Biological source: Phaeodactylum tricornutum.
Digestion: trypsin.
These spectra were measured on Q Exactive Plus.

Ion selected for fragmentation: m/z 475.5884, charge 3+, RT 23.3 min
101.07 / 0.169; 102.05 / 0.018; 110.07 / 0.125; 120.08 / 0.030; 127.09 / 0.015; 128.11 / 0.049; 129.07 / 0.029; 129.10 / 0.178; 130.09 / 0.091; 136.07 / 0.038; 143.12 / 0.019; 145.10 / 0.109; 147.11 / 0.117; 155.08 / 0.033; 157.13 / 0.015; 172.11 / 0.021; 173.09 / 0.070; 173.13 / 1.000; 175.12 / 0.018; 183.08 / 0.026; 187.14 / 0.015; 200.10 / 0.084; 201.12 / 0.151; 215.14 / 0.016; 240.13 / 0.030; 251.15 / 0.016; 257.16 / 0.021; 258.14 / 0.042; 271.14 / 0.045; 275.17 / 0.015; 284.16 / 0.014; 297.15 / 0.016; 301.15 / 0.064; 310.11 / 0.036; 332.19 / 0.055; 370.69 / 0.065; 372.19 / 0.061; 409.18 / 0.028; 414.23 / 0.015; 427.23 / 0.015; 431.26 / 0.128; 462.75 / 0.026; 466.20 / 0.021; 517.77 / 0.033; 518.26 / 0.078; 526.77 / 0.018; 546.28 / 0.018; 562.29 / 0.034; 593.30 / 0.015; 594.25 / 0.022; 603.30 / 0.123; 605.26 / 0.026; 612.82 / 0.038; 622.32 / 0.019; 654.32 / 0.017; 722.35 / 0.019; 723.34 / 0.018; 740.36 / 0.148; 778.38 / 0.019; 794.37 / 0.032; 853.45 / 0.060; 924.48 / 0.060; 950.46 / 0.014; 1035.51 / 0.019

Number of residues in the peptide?
The peptide is 14 residues long.

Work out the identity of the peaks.
y1 +K at 147.11, y2 +Q at 275.17, y3 +G at 332.19, y4 +V at 431.26, y5 +D at 546.28, y6 +G at 603.30, y7 +H at 740.36, y7^2 at 370.69, y8 +L at 853.45, y8^2 at 427.23, y9 +A at 924.48, y9^2 at 462.75, y10^2 +Q at 526.77, y11^2 +A at 562.29, y12^2 +T at 612.82, b2 +SL at 201.12, y1-H2O at 129.10, y1-NH3 at 130.09, y2-H2O at 257.16, y2-NH3 at 258.14, y4-NH3 at 414.23, y7-H2O at 722.35, y7-NH3 at 723.34, y10-NH3 at 1035.51, y10-H2O^2 at 517.77, y10-NH3^2 at 518.26, b3-H2O at 284.16, a2 at 173.13, internal TA-CO at 145.10, internal TA-H2O at 155.08, internal AQ-CO at 172.11, internal TA at 173.09, internal LT-CO at 187.14, internal AQ at 200.10, internal LT at 215.14, internal LH at 251.15, internal AQA at 271.14, internal TAQ at 301.15, internal HGD at 310.11, internal TAQA at 372.19, internal HGDV at 409.18, Q immonium at 101.07, H immonium at 110.07

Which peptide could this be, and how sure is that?
SLTAQALHGDVGQK 99%

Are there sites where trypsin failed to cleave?
No missed cleavages.

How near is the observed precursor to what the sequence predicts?
Against the calculated m/z of 475.5879, the error is +1.0 ppm.

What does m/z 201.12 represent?
mz=201.12; ion=b2; description=the first 2 residues (SL), charge 1+